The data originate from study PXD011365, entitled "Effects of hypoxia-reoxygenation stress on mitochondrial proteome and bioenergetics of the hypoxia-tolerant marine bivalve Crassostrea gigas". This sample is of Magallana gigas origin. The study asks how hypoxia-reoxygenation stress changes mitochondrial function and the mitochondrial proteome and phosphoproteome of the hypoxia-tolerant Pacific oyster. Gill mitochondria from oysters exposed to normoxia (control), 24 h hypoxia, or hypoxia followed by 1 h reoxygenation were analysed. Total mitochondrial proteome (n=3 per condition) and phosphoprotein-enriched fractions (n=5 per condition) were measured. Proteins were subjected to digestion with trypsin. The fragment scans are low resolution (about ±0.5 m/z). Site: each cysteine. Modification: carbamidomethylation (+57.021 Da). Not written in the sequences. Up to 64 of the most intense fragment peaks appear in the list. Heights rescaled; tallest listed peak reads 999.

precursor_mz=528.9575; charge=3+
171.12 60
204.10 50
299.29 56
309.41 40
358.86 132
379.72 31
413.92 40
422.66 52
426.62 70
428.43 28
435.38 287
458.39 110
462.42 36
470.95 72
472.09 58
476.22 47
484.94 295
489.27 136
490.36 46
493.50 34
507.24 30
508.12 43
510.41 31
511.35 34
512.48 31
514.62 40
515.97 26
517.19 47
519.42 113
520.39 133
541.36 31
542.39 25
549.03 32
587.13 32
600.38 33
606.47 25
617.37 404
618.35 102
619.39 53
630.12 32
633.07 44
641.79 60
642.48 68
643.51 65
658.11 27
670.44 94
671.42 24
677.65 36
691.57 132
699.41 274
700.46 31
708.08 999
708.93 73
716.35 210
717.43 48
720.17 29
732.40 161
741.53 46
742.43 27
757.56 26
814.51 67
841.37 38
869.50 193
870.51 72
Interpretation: AVEKIEAQVQDAVGK [almost certain]
PTMs: none | Chemical formula: C68H117N19O24 | Calculated monoisotopic mass: 1583.8519 Da | Mass error: -0.8 ppm | Share of listed intensity explained: 61% | Cleavages seen: 10 of 14 | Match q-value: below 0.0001
Ions assigned:
171.12 60 b2+
204.10 50 y2+
299.29 56 none
309.41 40 none
358.86 132 y7++
379.72 31 none
413.92 40 none
422.66 52 none
426.62 70 none
428.43 28 none
435.38 287 b8++
458.39 110 y9++
462.42 36 none
470.95 72 none
472.09 58 none
476.22 47 none
484.94 295 b9++
489.27 136 y5+
490.36 46 y5+ isotope
493.50 34 none
507.24 30 none
508.12 43 none
510.41 31 none
511.35 34 none
512.48 31 none
514.62 40 none
515.97 26 none
517.19 47 none
519.42 113 none
520.39 133 none
541.36 31 b5+
542.39 25 none
549.03 32 none
587.13 32 none
600.38 33 none
606.47 25 b11++
617.37 404 y6+
618.35 102 y6+ isotope
619.39 53 none
630.12 32 none
633.07 44 none
641.79 60 none
642.48 68 none
643.51 65 none
658.11 27 none
670.44 94 b6+
671.42 24 b6+ isotope
677.65 36 none
691.57 132 b13++
699.41 274 none
700.46 31 none
708.08 999 y13++
708.93 73 none
716.35 210 y7+
717.43 48 y7+ isotope
720.17 29 none
732.40 161 none
741.53 46 b7+
742.43 27 b7+ isotope
757.56 26 y14++
814.51 67 none
841.37 38 none
869.50 193 b8+
870.51 72 b8+ isotope